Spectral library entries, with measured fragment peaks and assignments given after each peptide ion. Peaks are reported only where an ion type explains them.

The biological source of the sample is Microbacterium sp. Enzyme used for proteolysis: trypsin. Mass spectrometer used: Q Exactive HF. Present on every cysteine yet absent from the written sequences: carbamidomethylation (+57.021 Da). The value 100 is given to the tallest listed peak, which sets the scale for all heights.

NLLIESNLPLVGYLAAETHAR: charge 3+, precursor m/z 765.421
175.119 9 y1
183.149 11 LP-CO internal
199.180 8 LL-CO internal
200.139 100 a2
202.083 6 SN internal
211.144 21 LP internal
227.175 6 LL internal
228.135 62 b2
310.213 6 PLV internal
331.124 9 ESN internal
341.219 57 b3
444.212 10 IESN internal
484.266 9 y4
684.350 7 y6
755.377 23 y7
868.464 9 y8
1031.518 11 y9
1088.541 56 y10
1397.731 46 y13
Confidence in the match: secure

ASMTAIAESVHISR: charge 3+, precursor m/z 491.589
104.053 100 immonium M
110.071 9 immonium H
131.081 34 a2
145.097 13 TA-CO internal
157.134 45 AI-CO internal
159.076 14 b2
173.092 34 TA internal
175.119 15 y1
185.128 16 AI internal
215.084 8 MT-H2O internal
233.094 14 MT internal
262.152 9 y2
375.231 12 y3
512.292 27 y4
698.389 34 y6
827.430 30 y7
898.475 74 y8
1011.559 12 y9
Confidence in the match: secure